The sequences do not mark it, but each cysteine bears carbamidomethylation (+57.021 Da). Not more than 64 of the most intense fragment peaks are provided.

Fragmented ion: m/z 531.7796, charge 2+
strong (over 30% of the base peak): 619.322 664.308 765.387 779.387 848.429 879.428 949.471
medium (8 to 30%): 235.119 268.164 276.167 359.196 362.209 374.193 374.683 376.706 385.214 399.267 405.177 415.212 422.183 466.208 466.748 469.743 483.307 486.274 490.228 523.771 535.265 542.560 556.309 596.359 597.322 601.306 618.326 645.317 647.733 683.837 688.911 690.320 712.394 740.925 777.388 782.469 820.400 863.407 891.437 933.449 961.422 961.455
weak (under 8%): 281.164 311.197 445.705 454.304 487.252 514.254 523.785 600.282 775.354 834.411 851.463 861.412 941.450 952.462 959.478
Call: LTALELSCR
Assignment confidence: probable, 90%
Modifications: only the fixed ones
Molecular formula: C44H79N13O15S
Calculated monoisotopic mass: 1061.5539 Da
Mass error: -8.7 ppm
Explained intensity: 31%
Protein match: Phosphate-selective porin O and P (SAMN05444388_10386, A0A1M5KI88)
Species: Flavobacterium johnsoniae
Ion assignments:
268.164	b3-H2O+
399.267	b4+
422.183	y3+
535.265	y4+
664.308	y5+
777.388	y6+
848.429	y7+
949.471	y8+

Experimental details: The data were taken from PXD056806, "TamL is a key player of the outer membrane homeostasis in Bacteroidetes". Sample organism: Flavobacterium johnsoniae. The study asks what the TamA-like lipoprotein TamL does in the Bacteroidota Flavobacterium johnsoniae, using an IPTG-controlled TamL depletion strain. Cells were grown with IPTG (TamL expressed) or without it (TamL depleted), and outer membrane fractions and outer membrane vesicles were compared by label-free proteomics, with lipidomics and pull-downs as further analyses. The sample: medium: CYE medium. The enzyme used for digestion was trypsin. Instrument of acquisition: timsTOF Pro.